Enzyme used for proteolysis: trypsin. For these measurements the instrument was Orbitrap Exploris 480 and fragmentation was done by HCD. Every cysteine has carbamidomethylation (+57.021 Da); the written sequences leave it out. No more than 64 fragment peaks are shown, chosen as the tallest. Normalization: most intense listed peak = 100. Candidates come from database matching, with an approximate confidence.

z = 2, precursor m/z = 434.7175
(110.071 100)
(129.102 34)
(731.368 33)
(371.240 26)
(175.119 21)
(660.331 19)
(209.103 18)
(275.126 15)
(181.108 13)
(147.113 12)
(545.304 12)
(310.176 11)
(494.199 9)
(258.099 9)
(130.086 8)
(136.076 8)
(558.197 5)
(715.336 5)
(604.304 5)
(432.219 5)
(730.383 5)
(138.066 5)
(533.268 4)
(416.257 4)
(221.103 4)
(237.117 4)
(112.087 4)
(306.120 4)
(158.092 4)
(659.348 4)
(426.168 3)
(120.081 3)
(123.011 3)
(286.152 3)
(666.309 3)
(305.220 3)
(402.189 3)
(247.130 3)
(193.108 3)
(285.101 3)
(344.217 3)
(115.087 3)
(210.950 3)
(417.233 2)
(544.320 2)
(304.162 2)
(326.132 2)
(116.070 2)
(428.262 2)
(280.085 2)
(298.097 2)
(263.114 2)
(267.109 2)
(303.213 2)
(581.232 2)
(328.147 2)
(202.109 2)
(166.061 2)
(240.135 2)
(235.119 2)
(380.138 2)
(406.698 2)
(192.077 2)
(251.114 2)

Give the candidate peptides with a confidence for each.
- HADQ(+0.98)QIR (confidence 90%)
- HADQQ(+0.98)IR (confidence 10%)

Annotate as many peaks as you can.
imm. H 110.071, imm. R-NH3 112.087, y1-NH3+ 158.092, y1+ 175.119, a2+ 181.108, b2+ 209.103, b3-H2O+ 306.120, y3+ 416.257, y4+ 545.304, b5+ 581.232, y5+ 660.331, y6+ 731.368

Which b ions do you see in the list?
b2 and b5.